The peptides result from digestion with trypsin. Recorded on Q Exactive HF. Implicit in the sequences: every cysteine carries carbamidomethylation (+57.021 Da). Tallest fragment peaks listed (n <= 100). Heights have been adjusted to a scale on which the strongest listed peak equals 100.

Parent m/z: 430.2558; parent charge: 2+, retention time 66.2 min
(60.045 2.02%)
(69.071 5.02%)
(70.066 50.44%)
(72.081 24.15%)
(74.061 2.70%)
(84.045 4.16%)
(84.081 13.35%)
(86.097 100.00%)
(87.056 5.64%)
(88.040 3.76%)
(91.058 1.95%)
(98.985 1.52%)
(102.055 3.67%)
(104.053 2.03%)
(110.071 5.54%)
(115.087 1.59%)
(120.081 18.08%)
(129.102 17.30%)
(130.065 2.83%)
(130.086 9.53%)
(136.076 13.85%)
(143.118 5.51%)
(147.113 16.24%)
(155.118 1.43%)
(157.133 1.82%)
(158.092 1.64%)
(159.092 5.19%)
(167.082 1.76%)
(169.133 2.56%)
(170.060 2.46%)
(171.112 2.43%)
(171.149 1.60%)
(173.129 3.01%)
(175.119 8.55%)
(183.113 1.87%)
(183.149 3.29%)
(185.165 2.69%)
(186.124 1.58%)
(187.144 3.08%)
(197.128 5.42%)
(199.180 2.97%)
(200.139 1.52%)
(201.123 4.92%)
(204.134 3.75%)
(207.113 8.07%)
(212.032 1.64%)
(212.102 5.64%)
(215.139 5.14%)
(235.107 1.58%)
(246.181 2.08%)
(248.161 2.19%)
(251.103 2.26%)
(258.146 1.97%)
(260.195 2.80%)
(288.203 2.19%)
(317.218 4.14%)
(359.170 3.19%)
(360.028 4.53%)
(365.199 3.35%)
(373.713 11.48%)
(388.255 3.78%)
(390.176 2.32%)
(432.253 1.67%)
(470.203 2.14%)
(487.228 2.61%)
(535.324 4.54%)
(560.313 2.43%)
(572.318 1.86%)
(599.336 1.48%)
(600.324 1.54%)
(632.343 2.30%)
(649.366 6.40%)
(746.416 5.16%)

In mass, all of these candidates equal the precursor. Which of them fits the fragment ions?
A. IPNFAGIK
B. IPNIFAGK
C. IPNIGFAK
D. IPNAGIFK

A fits best. Matches (b and y ions) = 8 for A, 6 for B, 5 for C and 5 for D.

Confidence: 99%
Annotation:
immonium P	70.066
immonium K-NH3	84.081
immonium L/I	86.097
immonium N	87.056
immonium F	120.081
y1-H2O	129.102
y1-NH3	130.086
internal-GI-CO	143.118
y1	147.113
internal-GI	171.112
a2	183.149
internal-PN	212.102
y2	260.195
y3	317.218
internal-PNF	359.170
y7-NH3++	365.199
y7++	373.713
y4	388.255
internal-NFAG	390.176
internal-PNFAG	487.228
y5	535.324
y6-NH3	632.343
y6	649.366
y7	746.416